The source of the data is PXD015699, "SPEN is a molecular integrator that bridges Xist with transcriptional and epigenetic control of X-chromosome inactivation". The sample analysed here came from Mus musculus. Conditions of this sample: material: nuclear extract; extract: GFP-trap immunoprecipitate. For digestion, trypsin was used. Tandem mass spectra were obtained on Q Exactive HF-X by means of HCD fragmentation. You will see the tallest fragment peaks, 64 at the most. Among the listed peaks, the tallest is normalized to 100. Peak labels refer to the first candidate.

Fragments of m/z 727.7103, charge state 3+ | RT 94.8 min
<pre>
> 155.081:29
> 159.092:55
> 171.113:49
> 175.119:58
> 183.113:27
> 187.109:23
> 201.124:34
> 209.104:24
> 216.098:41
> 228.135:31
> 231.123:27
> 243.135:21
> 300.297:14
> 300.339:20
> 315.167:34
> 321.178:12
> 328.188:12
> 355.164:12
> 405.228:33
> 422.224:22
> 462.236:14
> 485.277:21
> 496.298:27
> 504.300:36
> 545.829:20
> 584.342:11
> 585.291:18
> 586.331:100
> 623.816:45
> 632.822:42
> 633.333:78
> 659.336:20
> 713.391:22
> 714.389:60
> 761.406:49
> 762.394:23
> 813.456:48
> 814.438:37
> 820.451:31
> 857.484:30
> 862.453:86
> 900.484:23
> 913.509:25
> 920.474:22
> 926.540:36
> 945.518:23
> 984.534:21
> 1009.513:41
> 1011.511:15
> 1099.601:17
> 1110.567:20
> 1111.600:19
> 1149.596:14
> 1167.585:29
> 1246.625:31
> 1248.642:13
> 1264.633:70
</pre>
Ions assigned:
862.453 → y7
633.333 → y5
1264.633 → y11
714.389 → b7-NH3
175.119 → y1
159.092 → Imm-W
171.113 → b2
761.406 → y6
623.816 → y11-H2O^2+
632.822 → y11^2+
1009.513 → y8
216.098 → SQ internal
504.300 → y4
315.167 → VSQ internal
405.228 → y3
1246.625 → y11-H2O
228.135 → QV internal
1167.585 → y10
155.081 → PG internal
187.109 → VS internal
713.391 → b7-H2O
485.277 → b5
1110.567 → y9
462.236 → SQVF internal
584.342 → b6
Ranking:
#1 GLVSQVFWPGTFTQEVMVR [high]
Mods: none
Calculated monoisotopic mass: 2180.1088 Da
Precursor error: +0.1 ppm
Intensity explained: 56%
From protein: Chromodomain Y-like protein (Cdyl, Q9WTK2)
Residues: 513-531
Organism: Mus musculus
Order not fixed by the main ion series: G1-L2, V3-Q5, F7-W8, M17-V18